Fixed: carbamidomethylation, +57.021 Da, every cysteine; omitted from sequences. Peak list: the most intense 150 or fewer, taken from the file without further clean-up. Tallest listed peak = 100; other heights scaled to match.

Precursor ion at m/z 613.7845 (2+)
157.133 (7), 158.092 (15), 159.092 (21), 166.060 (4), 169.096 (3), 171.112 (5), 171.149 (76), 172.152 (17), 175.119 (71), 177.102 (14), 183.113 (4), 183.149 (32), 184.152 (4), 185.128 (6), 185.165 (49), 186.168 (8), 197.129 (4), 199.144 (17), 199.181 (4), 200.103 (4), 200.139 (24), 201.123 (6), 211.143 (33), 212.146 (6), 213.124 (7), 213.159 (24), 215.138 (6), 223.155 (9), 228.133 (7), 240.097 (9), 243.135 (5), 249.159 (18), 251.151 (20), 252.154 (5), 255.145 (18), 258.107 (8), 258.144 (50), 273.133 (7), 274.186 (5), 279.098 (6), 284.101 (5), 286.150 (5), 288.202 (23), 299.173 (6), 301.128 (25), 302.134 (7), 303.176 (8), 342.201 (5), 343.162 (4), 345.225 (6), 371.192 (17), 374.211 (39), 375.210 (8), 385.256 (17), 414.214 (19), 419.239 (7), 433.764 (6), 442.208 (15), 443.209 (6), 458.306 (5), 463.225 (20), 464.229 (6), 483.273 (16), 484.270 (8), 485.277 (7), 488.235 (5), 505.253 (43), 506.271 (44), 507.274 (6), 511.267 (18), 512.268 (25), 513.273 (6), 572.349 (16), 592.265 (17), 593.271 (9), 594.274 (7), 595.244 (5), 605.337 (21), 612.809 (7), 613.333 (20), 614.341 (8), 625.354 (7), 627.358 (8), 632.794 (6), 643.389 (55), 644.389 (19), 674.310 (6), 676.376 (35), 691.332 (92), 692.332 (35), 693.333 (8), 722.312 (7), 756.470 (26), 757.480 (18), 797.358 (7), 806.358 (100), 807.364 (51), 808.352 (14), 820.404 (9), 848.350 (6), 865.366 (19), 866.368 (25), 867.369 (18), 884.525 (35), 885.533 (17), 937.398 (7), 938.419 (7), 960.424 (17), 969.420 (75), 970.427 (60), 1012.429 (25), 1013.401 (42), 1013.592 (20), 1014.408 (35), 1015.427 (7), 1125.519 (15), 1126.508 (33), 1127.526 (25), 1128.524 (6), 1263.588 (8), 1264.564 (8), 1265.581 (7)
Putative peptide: SGLYDWMAQR
Confidence: 0.99
Molecular formula: C54H79N15O16S
Monoisotopic mass: 1225.5550 Da
Mass error: -0.4 ppm
Bond coverage: 7 of 9
Protein's organism: Pseudomonas aeruginosa
Fragment annotation:
- 806.358: y6
- 691.332: y5
- 969.420: y7
- 175.119: y1
- 970.427: y7+i
- 807.364: y6+i
- 258.144: b3
- 505.253: y4
- 374.211: y3
- 692.332: y5+i
- 159.092: W immonium
- 158.092: y1-17
- 693.333: y5+2i
- 303.176: y2
- 722.312: b6
- 674.310: y5-17
- 286.150: y2-17

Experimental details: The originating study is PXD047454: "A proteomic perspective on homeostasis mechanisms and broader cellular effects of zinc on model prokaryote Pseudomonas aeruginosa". Species: Pseudomonas aeruginosa PAO1. The proteins were cleaved with trypsin. Analysis was carried out on Q Exactive.